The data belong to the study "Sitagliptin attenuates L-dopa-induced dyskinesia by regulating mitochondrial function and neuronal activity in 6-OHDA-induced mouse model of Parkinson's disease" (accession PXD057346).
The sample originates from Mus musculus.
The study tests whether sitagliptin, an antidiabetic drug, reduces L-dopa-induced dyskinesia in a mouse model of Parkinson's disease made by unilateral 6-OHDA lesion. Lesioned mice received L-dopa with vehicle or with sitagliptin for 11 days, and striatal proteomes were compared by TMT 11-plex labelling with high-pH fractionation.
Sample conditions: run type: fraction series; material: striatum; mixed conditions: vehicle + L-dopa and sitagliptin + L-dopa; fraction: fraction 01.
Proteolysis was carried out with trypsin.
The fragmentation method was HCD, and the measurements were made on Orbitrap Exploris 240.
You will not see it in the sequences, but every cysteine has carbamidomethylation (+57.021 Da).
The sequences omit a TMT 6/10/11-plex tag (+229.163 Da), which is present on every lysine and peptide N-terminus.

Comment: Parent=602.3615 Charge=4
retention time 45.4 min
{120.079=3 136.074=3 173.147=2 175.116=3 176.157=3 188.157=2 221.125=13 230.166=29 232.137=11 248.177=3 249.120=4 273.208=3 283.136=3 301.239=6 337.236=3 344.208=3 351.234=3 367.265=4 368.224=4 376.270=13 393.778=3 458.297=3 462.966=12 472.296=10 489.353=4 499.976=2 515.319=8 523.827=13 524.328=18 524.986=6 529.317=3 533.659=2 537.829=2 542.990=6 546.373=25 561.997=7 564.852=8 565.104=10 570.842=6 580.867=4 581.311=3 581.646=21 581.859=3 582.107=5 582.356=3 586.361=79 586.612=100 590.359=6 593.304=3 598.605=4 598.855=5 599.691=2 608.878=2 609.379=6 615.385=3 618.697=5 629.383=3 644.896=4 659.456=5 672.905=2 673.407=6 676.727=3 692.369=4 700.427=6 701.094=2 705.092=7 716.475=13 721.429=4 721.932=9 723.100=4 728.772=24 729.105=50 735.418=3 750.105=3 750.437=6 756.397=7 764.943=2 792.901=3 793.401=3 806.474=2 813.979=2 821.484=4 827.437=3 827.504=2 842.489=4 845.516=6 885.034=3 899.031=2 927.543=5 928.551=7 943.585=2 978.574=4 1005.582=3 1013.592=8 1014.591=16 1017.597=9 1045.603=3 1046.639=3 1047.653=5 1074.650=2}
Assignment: NKLENKM[Oxidation]EGIGLK (prob. 90%)
Mods: oxidation on M7 | Monoisotopic mass: 2405.4487 Da | Intensity explained: 39% | Bond coverage: 10 of 12 | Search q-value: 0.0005 | Protein match: PRA1 family protein 3 (Arl6ip5, Q8R5J9) | Position in protein: 146-158 | Protein's organism: Mus musculus | Neutral mass: 2405.417 Da | Residues the ladder does not order: L3-E4, K6-M7
Assignments: 230.166 (tag ion) | 344.208 (b1) | 351.234 (b2++) | 376.270 (y1) | 472.296 (b4++) | 489.353 (y2) | 529.317 (b5++) | 546.373 (y3) | 586.361 (p-CH4SO++++) | 586.612 (p-CH4SO++++ isotope) | 659.456 (y4) | 716.475 (y5) | 827.504 (y6-H2O) | 845.516 (y6) | 928.551 (y7-CH4SO) | 943.585 (b4)